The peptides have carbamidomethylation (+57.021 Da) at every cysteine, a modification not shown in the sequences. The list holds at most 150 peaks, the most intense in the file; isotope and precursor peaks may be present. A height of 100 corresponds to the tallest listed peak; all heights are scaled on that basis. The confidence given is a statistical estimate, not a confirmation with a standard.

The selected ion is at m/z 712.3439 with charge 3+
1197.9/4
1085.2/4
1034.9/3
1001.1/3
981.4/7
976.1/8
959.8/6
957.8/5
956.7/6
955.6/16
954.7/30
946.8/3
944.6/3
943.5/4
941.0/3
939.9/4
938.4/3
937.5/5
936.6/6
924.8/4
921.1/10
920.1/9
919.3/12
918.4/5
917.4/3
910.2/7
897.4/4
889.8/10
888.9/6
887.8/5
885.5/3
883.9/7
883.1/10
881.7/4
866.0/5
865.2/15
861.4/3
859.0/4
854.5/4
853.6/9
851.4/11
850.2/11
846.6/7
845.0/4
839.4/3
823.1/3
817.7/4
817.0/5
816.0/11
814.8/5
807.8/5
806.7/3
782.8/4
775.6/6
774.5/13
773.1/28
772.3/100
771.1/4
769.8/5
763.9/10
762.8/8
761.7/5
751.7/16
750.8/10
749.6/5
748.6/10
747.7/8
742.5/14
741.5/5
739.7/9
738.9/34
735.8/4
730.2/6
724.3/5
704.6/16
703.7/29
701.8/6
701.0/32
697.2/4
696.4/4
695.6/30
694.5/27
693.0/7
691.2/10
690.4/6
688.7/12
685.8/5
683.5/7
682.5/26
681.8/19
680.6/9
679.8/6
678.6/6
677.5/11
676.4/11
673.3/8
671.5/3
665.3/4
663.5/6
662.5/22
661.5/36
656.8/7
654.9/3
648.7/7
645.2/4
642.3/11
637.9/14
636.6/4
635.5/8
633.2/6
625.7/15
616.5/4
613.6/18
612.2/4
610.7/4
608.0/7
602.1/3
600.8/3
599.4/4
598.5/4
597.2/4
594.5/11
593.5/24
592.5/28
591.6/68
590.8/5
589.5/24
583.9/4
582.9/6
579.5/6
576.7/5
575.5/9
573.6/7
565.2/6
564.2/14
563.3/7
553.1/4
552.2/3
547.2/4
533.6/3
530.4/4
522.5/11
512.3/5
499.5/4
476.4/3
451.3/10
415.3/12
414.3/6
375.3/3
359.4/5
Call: VGSYWPYTPSSQM(+15.99)LYALR (probable)
Mods: oxidation on M13 | Error: -4.4 ppm | Explained intensity: 17% | Bonds covered: 8 of 17 | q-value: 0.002 | From protein: alanine--glyoxylate transaminase (SELMODRAFT_228964, D8SK20) | Protein positions: 243-260 | Species: Selaginella moellendorffii | Measured neutral mass: 2134.010 Da | Order taken from the database: V1-Y4, P9-S11, L14-R18
Annotated peaks: y5+ at 635.5, y10++ at 591.6, y11++ at 642.3, y13++ at 772.3, y14++ at 865.2, b6+ at 690.4, b11++ at 613.6, b12++ at 677.5, b13++ at 750.8, y5+ isotope at 636.6

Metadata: Source species: Selaginella moellendorffii. The sample: run type: fraction series; material: green tissue; extract: native protein extract, size exclusion chromatography; fraction: SEC fraction 30. The digest was prepared with trypsin. Note that the instrument was Orbitrap Fusion Lumos. The fragment scans are low resolution (about ±0.5 m/z).